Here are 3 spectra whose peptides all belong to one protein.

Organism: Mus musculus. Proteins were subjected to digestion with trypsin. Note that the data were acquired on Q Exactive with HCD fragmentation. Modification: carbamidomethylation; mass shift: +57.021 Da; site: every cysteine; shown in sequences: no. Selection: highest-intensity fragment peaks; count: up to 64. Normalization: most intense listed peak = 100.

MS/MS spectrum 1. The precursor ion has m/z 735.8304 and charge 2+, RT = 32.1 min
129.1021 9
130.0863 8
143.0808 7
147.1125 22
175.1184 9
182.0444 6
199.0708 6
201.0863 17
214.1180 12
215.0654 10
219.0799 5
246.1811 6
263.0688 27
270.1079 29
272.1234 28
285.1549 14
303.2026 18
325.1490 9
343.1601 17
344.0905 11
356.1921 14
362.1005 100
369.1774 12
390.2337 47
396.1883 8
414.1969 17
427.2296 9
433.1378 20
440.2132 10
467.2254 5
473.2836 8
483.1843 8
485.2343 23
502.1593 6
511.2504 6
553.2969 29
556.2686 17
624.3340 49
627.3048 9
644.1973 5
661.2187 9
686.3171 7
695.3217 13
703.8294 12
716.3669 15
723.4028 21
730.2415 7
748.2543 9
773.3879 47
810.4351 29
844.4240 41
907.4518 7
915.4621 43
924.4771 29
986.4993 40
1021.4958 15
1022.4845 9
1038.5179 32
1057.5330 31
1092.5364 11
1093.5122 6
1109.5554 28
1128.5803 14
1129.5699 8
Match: (+42.01)-GDM(+15.99)ANNSVAYSGVK
Est. probability: 99%
Marked peaks:
129.1021 9 y1-H2O
130.0863 8 y1-NH3
143.0808 7 unknown
147.1125 22 y1
175.1184 9 unknown
182.0444 6 unknown
199.0708 6 unknown
201.0863 17 unknown
214.1180 12 unknown
215.0654 10 b2
219.0799 5 M(+15.99)A internal
246.1811 6 y2
263.0688 27 DM(+15.99) internal
270.1079 29 unknown
272.1234 28 unknown
285.1549 14 unknown
303.2026 18 y3
325.1490 9 unknown
343.1601 17 unknown
344.0905 11 b3-H2O
356.1921 14 unknown
362.1005 100 b3
369.1774 12 unknown
390.2337 47 y4
396.1883 8 unknown
414.1969 17 unknown
427.2296 9 unknown
433.1378 20 b4
440.2132 10 unknown
467.2254 5 unknown
473.2836 8 unknown
483.1843 8 b5-CH4SO
485.2343 23 unknown
502.1593 6 unknown
511.2504 6 y10-NH3²⁺
553.2969 29 y5
556.2686 17 unknown
624.3340 49 y6
627.3048 9 unknown
644.1973 5 b6-NH3
661.2187 9 b6
686.3171 7 y13²⁺
695.3217 13 unknown
703.8294 12 parent-CH4SO²⁺
716.3669 15 unknown
723.4028 21 y7
730.2415 7 b7-H2O
748.2543 9 b7
773.3879 47 unknown
810.4351 29 y8
844.4240 41 unknown
907.4518 7 y9-NH3
915.4621 43 unknown
924.4771 29 y9
986.4993 40 unknown
1021.4958 15 y10-NH3
1022.4845 9 unknown
1038.5179 32 y10
1057.5330 31 unknown
1092.5364 11 y11-NH3
1093.5122 6 unknown
1109.5554 28 y11
1128.5803 14 unknown
1129.5699 8 unknown

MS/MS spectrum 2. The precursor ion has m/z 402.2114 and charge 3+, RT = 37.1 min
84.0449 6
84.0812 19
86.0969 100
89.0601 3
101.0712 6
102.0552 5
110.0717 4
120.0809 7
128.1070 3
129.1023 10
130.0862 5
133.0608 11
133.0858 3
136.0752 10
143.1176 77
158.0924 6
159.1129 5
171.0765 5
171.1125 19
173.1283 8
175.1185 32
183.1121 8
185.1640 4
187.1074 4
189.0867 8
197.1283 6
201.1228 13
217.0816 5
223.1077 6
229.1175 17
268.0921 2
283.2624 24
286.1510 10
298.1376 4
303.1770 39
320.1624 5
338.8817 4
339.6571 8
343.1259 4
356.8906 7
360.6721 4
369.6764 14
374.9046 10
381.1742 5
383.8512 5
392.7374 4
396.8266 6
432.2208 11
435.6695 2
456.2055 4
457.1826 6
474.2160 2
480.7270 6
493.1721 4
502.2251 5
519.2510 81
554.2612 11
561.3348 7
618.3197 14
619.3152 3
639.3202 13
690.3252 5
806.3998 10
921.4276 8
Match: GIIDSTVSEQR
Est. probability: 99%
Marked peaks:
84.0449 6 immonium E-H2O
84.0812 19 unknown
86.0969 100 immonium L/I
89.0601 3 unknown
101.0712 6 immonium Q
102.0552 5 immonium E
110.0717 4 unknown
120.0809 7 unknown
128.1070 3 unknown
129.1023 10 unknown
130.0862 5 unknown
133.0608 11 unknown
133.0858 3 unknown
136.0752 10 unknown
143.1176 77 a2
158.0924 6 y1-NH3
159.1129 5 VS-CO internal
171.0765 5 ST-H2O internal
171.1125 19 b2
173.1283 8 TV-CO internal
175.1185 32 y1
183.1121 8 TV-H2O internal
185.1640 4 unknown
187.1074 4 VS internal
189.0867 8 ST internal
197.1283 6 unknown
201.1228 13 TV internal
217.0816 5 SE internal
223.1077 6 unknown
229.1175 17 ID internal
268.0921 2 unknown
283.2624 24 unknown
286.1510 10 y2-NH3
298.1376 4 unknown
303.1770 39 y2
320.1624 5 unknown
338.8817 4 unknown
339.6571 8 unknown
343.1259 4 unknown
356.8906 7 unknown
360.6721 4 unknown
369.6764 14 unknown
374.9046 10 unknown
381.1742 5 unknown
383.8512 5 unknown
392.7374 4 unknown
396.8266 6 unknown
432.2208 11 y3
435.6695 2 unknown
456.2055 4 unknown
457.1826 6 unknown
474.2160 2 unknown
480.7270 6 unknown
493.1721 4 unknown
502.2251 5 y4-NH3
519.2510 81 y4
554.2612 11 unknown
561.3348 7 unknown
618.3197 14 y5
619.3152 3 unknown
639.3202 13 unknown
690.3252 5 unknown
806.3998 10 y7
921.4276 8 y8

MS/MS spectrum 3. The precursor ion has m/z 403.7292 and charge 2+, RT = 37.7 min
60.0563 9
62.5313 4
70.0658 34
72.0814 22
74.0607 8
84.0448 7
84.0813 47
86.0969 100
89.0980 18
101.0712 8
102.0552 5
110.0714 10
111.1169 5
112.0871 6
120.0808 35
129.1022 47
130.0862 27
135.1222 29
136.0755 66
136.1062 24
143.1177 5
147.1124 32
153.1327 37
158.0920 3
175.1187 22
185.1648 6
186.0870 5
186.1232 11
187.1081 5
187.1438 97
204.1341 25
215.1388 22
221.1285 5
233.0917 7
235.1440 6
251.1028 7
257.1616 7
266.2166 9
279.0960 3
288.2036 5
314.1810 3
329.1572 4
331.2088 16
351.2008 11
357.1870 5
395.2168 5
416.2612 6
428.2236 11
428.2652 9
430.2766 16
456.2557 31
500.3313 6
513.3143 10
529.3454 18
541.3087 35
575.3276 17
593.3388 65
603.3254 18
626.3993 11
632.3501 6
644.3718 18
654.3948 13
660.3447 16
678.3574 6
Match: REAVFGK
Est. probability: 95%
Marked peaks:
60.0563 9 unknown
62.5313 4 unknown
70.0658 34 unknown
72.0814 22 immonium V
74.0607 8 unknown
84.0448 7 immonium E-H2O
84.0813 47 immonium K-NH3
86.0969 100 unknown
89.0980 18 unknown
101.0712 8 unknown
102.0552 5 immonium E
110.0714 10 unknown
111.1169 5 unknown
112.0871 6 immonium R-NH3
120.0808 35 immonium F
129.1022 47 y1-H2O
130.0862 27 y1-NH3
135.1222 29 unknown
136.0755 66 unknown
136.1062 24 unknown
143.1177 5 unknown
147.1124 32 y1
153.1327 37 unknown
158.0920 3 unknown
175.1187 22 unknown
185.1648 6 unknown
186.0870 5 unknown
186.1232 11 y2-H2O
187.1081 5 y2-NH3
187.1438 97 unknown
204.1341 25 y2
215.1388 22 unknown
221.1285 5 unknown
233.0917 7 unknown
235.1440 6 unknown
251.1028 7 unknown
257.1616 7 unknown
266.2166 9 unknown
279.0960 3 unknown
288.2036 5 unknown
314.1810 3 unknown
329.1572 4 unknown
331.2088 16 unknown
351.2008 11 y3
357.1870 5 b3
395.2168 5 parent-NH3²⁺
416.2612 6 unknown
428.2236 11 unknown
428.2652 9 unknown
430.2766 16 unknown
456.2557 31 b4
500.3313 6 unknown
513.3143 10 unknown
529.3454 18 unknown
541.3087 35 unknown
575.3276 17 a5
593.3388 65 unknown
603.3254 18 b5
626.3993 11 unknown
632.3501 6 a6
644.3718 18 unknown
654.3948 13 unknown
660.3447 16 b6
678.3574 6 unknown

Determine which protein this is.
Plasma membrane calcium-transporting ATPase 1 (Atp2b1, G5E829).

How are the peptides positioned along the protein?
GDMANNSVAYSGVK (2-15), REAVFGK (81-87), GIIDSTVSEQR (779-789).

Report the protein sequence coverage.
They cover 32 of 1220 residues (3%).